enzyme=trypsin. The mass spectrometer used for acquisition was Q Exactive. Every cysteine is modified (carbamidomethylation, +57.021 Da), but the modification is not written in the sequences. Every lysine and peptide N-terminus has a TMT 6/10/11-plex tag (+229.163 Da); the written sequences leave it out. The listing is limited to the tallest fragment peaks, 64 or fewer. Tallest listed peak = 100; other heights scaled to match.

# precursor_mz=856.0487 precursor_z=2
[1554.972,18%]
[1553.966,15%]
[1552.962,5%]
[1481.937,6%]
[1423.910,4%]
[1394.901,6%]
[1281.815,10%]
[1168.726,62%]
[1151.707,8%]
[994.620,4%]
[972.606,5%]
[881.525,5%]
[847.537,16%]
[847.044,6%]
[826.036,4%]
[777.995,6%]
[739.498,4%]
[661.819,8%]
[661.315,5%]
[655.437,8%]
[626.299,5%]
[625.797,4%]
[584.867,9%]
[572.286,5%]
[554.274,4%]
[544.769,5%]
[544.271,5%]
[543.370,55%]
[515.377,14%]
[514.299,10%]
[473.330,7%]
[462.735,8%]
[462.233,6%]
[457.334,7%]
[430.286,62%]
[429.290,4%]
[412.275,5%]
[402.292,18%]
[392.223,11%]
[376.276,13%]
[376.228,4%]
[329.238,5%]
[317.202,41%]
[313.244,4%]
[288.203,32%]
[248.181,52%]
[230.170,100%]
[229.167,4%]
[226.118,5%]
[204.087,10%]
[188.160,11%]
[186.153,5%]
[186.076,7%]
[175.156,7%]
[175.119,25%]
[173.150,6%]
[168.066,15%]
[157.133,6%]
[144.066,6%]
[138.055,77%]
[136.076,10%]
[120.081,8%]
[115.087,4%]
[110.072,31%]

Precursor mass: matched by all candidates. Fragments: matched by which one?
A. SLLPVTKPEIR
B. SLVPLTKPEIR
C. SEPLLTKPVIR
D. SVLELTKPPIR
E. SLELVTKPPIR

Option A: SLLPVTKPEIR. The matched b and y ions number 12 for A, 10 for B, 5 for C, 5 for D and 7 for E.

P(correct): 0.99
Fragment matches:
y1: 175.119
tag ion: 230.170
y2: 288.203
b1: 317.202
a2: 402.292
b2-H2O: 412.275
b2: 430.286
y4: 514.299
a3: 515.377
b3: 543.370
y8++: 584.867
internal PVTK: 655.437
b5: 739.498
p-H2O++: 847.044
p-NH3++: 847.537
internal PVTKPE: 881.525
y6: 972.606
y8-NH3: 1151.707
y8: 1168.726
y9: 1281.815
y10: 1394.901